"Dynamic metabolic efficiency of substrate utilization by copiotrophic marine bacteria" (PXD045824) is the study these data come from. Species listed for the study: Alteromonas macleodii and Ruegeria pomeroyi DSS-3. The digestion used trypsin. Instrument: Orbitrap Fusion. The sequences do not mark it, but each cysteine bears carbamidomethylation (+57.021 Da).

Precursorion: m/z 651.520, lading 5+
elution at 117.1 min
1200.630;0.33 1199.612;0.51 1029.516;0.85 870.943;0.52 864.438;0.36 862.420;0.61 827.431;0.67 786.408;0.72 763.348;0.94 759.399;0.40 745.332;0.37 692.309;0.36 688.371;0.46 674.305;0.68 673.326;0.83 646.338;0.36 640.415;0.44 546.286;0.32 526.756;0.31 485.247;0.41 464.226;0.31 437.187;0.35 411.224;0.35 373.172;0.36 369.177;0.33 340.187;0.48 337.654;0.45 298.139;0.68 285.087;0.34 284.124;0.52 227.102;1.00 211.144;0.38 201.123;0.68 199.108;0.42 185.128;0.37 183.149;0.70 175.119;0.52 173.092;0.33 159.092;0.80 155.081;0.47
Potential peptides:
1) AHGNGPASAVGPEPEAAPIEAMGLGWLSTHGSGK [highly likely, 90%]
Mods: none; Chemical formula: C141H217N41O46S; Theoretical neutral mass: 3252.5622 Da; Protein match: Catalase-peroxidase (katG, Q5LLG6); Residues: 272-305; Measured neutral mass: 3252.564 Da; Residues whose order the peaks leave open: A1-G5, P6-S8, G11-A17, P18-M22, G23-L24, G25-W26, S28-T29, H30-K34
Ions assigned: 155.081: int GP, 159.092: imm. W, 183.149: int PI-CO, 199.108: int PE-CO, 201.123: int LS, 211.144: int PI, 227.102: int PE, 284.124: int GPE, 298.139: int PEA, 337.654: b(8)-H2O^2, 340.187: int PIE, 369.177: int PEAA, 373.172: b(9)-H2O^2, 411.224: int APIE, 437.187: b(5), 485.247: y(5), 673.326: y(7), 674.305: b(8)-H2O, 692.309: b(8), 745.332: b(9)-H2O, 763.348: b(9), 786.408: y(8), 862.420: b(10), 870.943: y(17)^2, 1029.516: y(10), 1199.612: y(12)